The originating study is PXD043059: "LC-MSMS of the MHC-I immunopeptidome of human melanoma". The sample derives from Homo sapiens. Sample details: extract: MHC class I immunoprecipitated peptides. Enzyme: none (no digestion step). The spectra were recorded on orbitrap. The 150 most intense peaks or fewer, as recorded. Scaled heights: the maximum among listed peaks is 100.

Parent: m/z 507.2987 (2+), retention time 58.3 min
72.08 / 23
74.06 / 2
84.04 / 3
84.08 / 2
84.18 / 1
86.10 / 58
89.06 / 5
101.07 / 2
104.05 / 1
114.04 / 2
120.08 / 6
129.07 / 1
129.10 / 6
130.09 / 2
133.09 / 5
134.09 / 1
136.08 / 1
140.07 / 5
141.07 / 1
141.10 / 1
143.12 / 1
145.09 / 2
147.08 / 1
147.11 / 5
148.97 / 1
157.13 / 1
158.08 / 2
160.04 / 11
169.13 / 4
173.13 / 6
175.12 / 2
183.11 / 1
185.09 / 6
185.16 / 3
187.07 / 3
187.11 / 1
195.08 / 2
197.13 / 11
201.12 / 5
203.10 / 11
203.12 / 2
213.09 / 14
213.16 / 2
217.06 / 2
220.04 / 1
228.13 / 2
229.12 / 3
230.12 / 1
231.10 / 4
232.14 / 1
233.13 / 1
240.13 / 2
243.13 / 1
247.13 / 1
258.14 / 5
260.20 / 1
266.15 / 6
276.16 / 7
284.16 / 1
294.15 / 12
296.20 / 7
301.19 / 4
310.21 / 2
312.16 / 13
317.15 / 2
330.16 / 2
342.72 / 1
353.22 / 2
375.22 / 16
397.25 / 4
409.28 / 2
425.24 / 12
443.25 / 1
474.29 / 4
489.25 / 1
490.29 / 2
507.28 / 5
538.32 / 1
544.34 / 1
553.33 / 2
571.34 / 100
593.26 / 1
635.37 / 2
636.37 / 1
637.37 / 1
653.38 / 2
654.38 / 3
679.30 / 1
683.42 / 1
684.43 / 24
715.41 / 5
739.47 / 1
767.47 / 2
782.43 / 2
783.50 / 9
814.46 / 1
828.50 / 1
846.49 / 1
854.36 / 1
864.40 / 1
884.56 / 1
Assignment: ETVLPVVEK 0.99
Calculated monoisotopic mass: 1012.5805 Da
Precursor error: +2.4 ppm
Backbone bonds with an ion: 7 of 8
Protein: Exocyst complex component 8 (EXOC8, Q8IYI6)
Residues: 683-691
Taxon: Homo sapiens
Neutral mass: 1012.583 Da
Stretches of unproven order: E1-T2
Annotation: 147.11 (y1+), 276.16 (y2+), 375.22 (y3+), 474.29 (y4+), 571.34 (y5+), 684.43 (y6+), 342.72 (y6++), 783.50 (y7+), 231.10 (b2+), 330.16 (b3+), 443.25 (b4+), 129.10 (y1-H2O+), 130.09 (y1-NH3+), 258.14 (y2-H2O+), 553.33 (y5-H2O+), 213.09 (b2-H2O+), 312.16 (b3-H2O+), 425.24 (b4-H2O+), 203.10 (a2+), 169.13 (internal PV-CO), 173.13 (internal TV-CO), 183.11 (internal TV-H2O), 185.16 (internal VL-CO), 197.13 (internal PV), 201.12 (internal TV), 213.16 (internal VL), 229.12 (internal VE), 296.20 (internal PVV), 310.21 (internal VLP), 409.28 (internal VLPV), 72.08 (immonium V), 74.06 (immonium T), 84.04 (immonium E-H2O), 84.08 (immonium K-NH3), 86.10 (immonium L/I), 230.12 (internal VE M+1)